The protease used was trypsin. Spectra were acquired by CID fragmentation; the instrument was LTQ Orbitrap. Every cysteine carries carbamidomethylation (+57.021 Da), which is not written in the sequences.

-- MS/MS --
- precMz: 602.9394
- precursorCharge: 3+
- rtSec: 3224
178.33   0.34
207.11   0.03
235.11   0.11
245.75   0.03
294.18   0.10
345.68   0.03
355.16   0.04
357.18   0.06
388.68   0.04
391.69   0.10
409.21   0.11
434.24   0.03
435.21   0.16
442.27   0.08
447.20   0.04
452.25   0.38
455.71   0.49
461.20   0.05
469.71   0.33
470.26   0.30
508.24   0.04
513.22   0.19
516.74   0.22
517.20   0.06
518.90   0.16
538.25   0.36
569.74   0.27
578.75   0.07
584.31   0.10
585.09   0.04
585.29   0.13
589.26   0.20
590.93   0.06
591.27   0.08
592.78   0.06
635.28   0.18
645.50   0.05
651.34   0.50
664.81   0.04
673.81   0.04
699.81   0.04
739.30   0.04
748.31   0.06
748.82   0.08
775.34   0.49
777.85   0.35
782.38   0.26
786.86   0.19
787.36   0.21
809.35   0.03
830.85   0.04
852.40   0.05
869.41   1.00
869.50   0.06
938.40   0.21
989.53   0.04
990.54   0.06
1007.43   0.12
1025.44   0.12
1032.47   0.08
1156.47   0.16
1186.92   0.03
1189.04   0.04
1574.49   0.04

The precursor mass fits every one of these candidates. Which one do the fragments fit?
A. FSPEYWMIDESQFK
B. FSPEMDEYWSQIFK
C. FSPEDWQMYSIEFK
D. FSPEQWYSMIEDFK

Final answer: D, FSPEQWYSMIEDFK. For the b and y ions, the match counts are 5 for A, 5 for B, 5 for C and 19 for D.

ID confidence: very strong, 99%
Peak labels:
- y2, 294.18
- y3, 409.21
- y4, 538.25
- y5, 651.34
- y6, 782.38
- y6(2+), 391.69
- y7, 869.41
- y7(2+), 435.21
- y8, 1032.47
- y8(2+), 516.74
- y10(2+), 673.81
- y12(2+), 786.86
- b2, 235.11
- b4, 461.20
- b5, 589.26
- b6, 775.34
- b7, 938.40
- b8, 1025.44
- b9, 1156.47
- y10-18(2+), 664.81
- y12-18(2+), 777.85
- b8-18, 1007.43
- a2, 207.11
- int(PEQ), 355.16
- y12(2+)+i, 787.36